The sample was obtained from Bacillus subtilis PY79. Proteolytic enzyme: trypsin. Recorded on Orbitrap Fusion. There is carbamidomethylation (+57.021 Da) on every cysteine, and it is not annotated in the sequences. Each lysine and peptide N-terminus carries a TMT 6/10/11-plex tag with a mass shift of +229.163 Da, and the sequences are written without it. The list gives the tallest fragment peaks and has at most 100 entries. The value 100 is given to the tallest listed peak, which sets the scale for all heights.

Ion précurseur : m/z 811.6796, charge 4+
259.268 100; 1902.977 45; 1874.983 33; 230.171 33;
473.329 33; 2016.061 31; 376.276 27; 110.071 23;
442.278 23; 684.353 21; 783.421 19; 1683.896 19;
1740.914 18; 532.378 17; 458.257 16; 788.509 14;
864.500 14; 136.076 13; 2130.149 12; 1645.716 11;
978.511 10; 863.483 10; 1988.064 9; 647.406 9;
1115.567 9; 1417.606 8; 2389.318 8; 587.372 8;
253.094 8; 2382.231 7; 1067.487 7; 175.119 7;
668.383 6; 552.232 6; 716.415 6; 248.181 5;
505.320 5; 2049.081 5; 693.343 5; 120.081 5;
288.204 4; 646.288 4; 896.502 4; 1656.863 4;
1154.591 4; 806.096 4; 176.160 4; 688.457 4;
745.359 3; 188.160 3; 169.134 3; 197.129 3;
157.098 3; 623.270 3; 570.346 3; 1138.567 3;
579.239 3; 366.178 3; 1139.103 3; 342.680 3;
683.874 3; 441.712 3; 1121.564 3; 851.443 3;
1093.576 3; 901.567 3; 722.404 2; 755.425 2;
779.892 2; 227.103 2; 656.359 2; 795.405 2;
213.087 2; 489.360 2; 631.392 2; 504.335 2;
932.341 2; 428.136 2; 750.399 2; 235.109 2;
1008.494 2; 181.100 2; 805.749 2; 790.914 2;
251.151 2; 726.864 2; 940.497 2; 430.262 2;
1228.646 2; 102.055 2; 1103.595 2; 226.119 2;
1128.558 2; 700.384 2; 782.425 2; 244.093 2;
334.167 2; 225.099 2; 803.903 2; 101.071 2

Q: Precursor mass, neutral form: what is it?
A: Mass (neutral) 3242.689 Da, computed as (m/z − 1.00728) × 4.

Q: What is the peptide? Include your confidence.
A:
- GGNPEVIEEGKNGYIIHDFENPK	0.90

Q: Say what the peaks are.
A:
| m/z | ion |
|---|---|
| 102.055 | immonium E |
| 110.071 | immonium H |
| 120.081 | immonium F |
| 136.076 | immonium Y |
| 230.171 | intact tag |
| 366.178 | int(IHD) |
| 376.276 | y1 |
| 430.262 | a3 |
| 458.257 | b3 |
| 473.329 | y2 |
| 570.346 | y3-NH3 |
| 587.372 | y3 |
| 656.359 | a5 |
| 684.353 | b5 |
| 716.415 | y4 |
| 755.425 | a6 |
| 783.421 | b6 |
| 863.483 | y5 |
| 896.502 | b7 |
| 978.511 | y6 |
| 1115.567 | y7 |
| 1154.591 | b9 |
| 1228.646 | y8 |

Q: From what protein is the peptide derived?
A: Spore coat protein SA (cotSA, P46915), residues 307 to 329.

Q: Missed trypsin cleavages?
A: The number of missed sites is 1: after K11.